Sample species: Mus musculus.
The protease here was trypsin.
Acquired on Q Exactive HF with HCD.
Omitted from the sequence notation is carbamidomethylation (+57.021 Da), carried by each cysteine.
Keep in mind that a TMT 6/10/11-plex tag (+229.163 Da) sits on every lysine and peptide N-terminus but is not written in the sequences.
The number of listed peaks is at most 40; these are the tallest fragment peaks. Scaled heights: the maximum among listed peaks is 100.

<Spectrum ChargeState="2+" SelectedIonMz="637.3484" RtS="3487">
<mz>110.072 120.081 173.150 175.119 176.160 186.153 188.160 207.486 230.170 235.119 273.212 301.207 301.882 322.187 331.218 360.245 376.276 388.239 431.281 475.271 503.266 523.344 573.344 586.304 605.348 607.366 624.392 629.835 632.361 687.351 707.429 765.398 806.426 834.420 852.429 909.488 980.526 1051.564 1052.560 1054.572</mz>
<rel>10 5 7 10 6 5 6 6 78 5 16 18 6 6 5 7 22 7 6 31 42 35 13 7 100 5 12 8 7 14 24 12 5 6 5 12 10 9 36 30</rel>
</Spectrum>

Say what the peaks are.
- 376.28: y1
- 523.34: y2
- 624.39: y3
- 301.21: b1
- 388.24: b2
- 503.27: b3
- 607.37: y3-NH3
- 707.43: y4-CH4SO
- 909.49: y6-CH4SO
- 586.30: b4-CH4SO
- 687.35: b5-CH4SO
- 834.42: b6-CH4SO
- 273.21: a1
- 360.25: a2
- 475.27: a3
- 605.35: p-CH4SO^2+
- 120.08: imm. F
- 230.17: tag ion

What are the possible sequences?
ASDM[Oxidation]TFK
Estimated confidence: almost certain, 99%

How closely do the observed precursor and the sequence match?
Taking 637.3468 as the calculated m/z, the error equals +2.6 ppm.